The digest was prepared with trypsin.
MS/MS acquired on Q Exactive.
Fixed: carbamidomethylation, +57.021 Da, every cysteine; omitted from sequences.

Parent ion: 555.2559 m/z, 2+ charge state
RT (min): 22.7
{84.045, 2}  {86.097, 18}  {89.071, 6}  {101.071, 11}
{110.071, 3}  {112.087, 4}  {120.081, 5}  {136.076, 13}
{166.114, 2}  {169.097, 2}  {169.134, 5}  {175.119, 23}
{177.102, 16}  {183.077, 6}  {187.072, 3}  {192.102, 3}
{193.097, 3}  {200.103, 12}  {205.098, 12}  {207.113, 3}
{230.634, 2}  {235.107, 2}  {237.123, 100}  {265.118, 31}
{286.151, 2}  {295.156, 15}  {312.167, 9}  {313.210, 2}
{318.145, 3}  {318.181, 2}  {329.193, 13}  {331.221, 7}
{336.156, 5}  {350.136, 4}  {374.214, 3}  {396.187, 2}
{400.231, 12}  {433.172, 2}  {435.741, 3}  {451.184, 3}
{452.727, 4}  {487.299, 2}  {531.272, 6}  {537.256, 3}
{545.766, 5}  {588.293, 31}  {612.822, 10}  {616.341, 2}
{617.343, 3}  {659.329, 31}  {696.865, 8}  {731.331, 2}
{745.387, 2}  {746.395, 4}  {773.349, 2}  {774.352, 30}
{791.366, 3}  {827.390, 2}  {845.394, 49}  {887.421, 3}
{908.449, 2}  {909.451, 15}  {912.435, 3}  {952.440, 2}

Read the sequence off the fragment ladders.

The 2+ precursor ion, m/z 555.2559, has neutral mass 1108.497 Da.

The y ions, taken from the C-terminus, build up from water plus a proton (19.018):
y1 175.119: +156.101 = R
y3 329.193: +154.074 = maybe G + P; order not shown
y4 400.231: +71.038 = A
y5 531.272: +131.041 = M
y6 588.293: +57.021 = G
y7 659.329: +71.036 = A
y8 774.352: +115.023 = D
y9 845.394: +71.042 = A
Going from the last y ion to the whole peptide (MH+): 264.11 = maybe T + Y; order not shown

Take a proton (1.007) as the start and read the b series from the N-terminus:
b2 265.118: +264.111 = maybe T + Y; order not shown
b3 336.156: +71.038 = A
b4 451.184: +115.028 = D

Sequence with mass gaps: <264.111>ADAGMA<154.074>R.

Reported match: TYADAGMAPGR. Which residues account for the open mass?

TY weighs 264.111, for the gap of 264.111.
PG weighs 154.074, for the gap of 154.074.
Whole peptide: calculated 1108.497 Da, measured 1108.497.

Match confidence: high, 99%
Labelled peaks:
mz,ion
175.119,y(1)
329.193,y(3)
400.231,y(4)
531.272,y(5)
588.293,y(6)
659.329,y(7)
774.352,y(8)
845.394,y(9)
265.118,b(2)
336.156,b(3)
451.184,b(4)
312.167,y(3)-NH3
827.390,y(9)-H2O
318.145,b(3)-H2O
433.172,b(4)-H2O
237.123,a(2)
169.097,AP internal
187.072,AD internal
207.113,YA-CO internal
235.107,YA internal
350.136,YAD internal
112.087,imm R-NH3
136.076,imm Y
Probable second peptide in the scan: AQYEEIAQR (2+), giving b(2) 200.103, y(3) 374.214, y(4) 487.299, y(5) 616.341, y(6) 745.387, y(7) 908.449